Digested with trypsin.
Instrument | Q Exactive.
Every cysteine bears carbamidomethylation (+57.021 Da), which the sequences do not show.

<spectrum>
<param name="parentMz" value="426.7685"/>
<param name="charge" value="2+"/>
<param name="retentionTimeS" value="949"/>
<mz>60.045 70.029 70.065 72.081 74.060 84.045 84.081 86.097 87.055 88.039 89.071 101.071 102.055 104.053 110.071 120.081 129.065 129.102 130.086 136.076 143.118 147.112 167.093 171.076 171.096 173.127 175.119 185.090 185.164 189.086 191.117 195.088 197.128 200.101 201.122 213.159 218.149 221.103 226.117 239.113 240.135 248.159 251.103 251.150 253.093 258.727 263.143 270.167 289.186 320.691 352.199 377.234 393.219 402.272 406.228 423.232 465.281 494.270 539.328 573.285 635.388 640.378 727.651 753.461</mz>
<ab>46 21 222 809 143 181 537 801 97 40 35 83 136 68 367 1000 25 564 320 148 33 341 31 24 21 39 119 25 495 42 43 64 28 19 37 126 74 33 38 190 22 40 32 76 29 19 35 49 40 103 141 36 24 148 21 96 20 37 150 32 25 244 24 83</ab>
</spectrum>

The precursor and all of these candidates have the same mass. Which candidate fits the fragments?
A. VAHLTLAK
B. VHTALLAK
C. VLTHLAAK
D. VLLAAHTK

Answer: C

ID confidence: secure, 99%
Peak labels: 72.08 imm. V; 86.10 imm. L/I; 129.10 y1-H2O; 84.08 imm. K-NH3; 185.16 a2; 110.07 imm. H; 147.11 y1; 130.09 y1-NH3; 640.38 y6; 239.11 TH internal; 539.33 y5; 402.27 y4; 74.06 imm. T; 352.20 LTH internal; 213.16 b2; 320.69 y6^2; 423.23 THLA internal; 753.46 y7; 251.15 HL internal; 218.15 y2; 270.17 y5^2; 289.19 y3; 201.12 y2-NH3; 377.23 y7^2; 221.10 TH-H2O internal; 635.39 b6; 465.28 LTHL internal